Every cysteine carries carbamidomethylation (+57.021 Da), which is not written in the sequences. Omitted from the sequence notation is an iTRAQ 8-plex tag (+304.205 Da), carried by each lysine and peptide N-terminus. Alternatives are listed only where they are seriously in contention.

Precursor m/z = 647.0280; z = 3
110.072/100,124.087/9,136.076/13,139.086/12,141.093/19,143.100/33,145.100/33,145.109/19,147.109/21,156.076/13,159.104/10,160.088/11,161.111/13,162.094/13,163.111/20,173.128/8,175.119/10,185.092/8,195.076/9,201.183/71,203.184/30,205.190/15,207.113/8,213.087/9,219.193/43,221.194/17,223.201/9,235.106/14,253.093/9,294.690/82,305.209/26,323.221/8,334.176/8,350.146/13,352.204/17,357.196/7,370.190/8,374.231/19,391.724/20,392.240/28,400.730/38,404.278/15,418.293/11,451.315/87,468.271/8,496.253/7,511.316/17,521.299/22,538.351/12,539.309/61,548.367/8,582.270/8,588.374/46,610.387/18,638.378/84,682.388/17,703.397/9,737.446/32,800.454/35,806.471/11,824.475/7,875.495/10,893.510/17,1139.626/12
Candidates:
1. SFVVSSLDPDHK 0.99
Mods: only the fixed ones; Formula: C73[13C]14H139N21[15N]2O26; Monoisotopic mass: 1938.0672 Da; Precursor error: -2.6 ppm; Order taken from the database: S6-D8
Labelled peaks:
110.072/100 [imm. H],124.087/9 [unassigned],136.076/13 [unassigned],139.086/12 [unassigned],141.093/19 [unassigned],143.100/33 [unassigned],145.100/33 [unassigned],145.109/19 [unassigned],147.109/21 [unassigned],156.076/13 [unassigned],159.104/10 [unassigned],160.088/11 [unassigned],161.111/13 [unassigned],162.094/13 [unassigned],163.111/20 [unassigned],173.128/8 [unassigned],175.119/10 [unassigned],185.092/8 [int(DP-CO)],195.076/9 [unassigned],201.183/71 [unassigned],203.184/30 [unassigned],205.190/15 [unassigned],207.113/8 [unassigned],213.087/9 [int(DP)],219.193/43 [unassigned],221.194/17 [unassigned],223.201/9 [unassigned],235.106/14 [unassigned],253.093/9 [int(DH)],294.690/82 [y2²⁺],305.209/26 [intact tag],323.221/8 [unassigned],334.176/8 [unassigned],350.146/13 [int(PDH)],352.204/17 [y3²⁺],357.196/7 [unassigned],370.190/8 [unassigned],374.231/19 [unassigned],391.724/20 [y4-H2O²⁺],392.240/28 [b1],400.730/38 [y4²⁺],404.278/15 [unassigned],418.293/11 [unassigned],451.315/87 [y1],468.271/8 [unassigned],496.253/7 [unassigned],511.316/17 [a2],521.299/22 [b2-H2O],538.351/12 [unassigned],539.309/61 [b2],548.367/8 [unassigned],582.270/8 [unassigned],588.374/46 [y2],610.387/18 [a3],638.378/84 [b3],682.388/17 [unassigned],703.397/9 [y3],737.446/32 [b4],800.454/35 [y4],806.471/11 [b5-H2O],824.475/7 [b5],875.495/10 [unassigned],893.510/17 [unassigned],1139.626/12 [b8]

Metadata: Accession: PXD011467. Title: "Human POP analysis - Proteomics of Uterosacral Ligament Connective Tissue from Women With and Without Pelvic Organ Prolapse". Sample organism: Homo sapiens. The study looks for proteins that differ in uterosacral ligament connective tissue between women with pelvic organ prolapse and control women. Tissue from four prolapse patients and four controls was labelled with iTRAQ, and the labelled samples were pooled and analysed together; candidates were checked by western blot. The sample: material: uterosacral ligament connective tissue. Proteolytic enzyme: trypsin. Analysis was carried out on Q Exactive.